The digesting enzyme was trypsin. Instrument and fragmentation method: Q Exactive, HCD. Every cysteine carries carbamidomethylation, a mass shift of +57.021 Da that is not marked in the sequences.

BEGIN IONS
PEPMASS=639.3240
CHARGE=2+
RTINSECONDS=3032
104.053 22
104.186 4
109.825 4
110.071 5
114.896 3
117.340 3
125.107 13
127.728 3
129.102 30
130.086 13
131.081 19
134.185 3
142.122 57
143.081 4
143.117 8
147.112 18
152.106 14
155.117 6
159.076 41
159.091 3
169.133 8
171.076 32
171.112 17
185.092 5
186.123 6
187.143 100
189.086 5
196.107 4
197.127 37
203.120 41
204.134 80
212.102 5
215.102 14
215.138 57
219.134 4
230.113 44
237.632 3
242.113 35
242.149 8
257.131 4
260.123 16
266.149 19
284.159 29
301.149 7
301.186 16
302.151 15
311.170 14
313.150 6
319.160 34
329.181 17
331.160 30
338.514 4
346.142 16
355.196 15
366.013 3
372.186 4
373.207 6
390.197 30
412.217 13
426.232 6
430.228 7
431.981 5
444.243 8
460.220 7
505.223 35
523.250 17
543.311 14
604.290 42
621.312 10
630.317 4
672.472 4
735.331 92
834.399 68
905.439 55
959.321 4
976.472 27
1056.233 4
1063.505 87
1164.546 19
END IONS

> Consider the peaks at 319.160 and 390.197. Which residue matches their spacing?
The gap comes to 71.037. The residue that fits is alanine (A), residue mass 71.037.

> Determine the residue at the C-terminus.
Lysine, written K.

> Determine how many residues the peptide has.
13 residues in total.

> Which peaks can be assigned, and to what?
y1: 147.112
y2: 204.134
y3: 319.160
y4: 390.197
y5: 505.223
y6: 604.290
y7: 735.331
y8: 834.399
y9: 905.439
y10: 976.472
y11: 1063.505
y12: 1164.546
b2: 215.138
b4: 373.207
b5: 444.243
b6: 543.311
y1-H2O: 129.102
y1-NH3: 130.086
y2-H2O: 186.123
y3-H2O: 301.149
y4-H2O: 372.186
y11-H2O²⁺: 523.250
b2-H2O: 197.127
b3-H2O: 284.159
b4-H2O: 355.196
b5-H2O: 426.232
a2: 187.143
p-H2O²⁺: 630.317
internal-SA-CO: 131.081
internal-AA: 143.081
internal-AV-CO: 143.117
internal-SA: 159.076
internal-TS-H2O: 171.076
internal-AV: 171.112
internal-TS: 189.086
internal-SAA-H2O: 212.102
internal-VD: 215.102
internal-SAA: 230.113
internal-TSA-H2O: 242.113
internal-AAV: 242.149
internal-TSA: 260.123
internal-AVM: 302.151
internal-SAAV: 329.181
internal-TSAA: 331.160
internal-MVD: 346.142
imm M: 104.053

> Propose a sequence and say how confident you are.
ITSAAVMVDADGK (99%)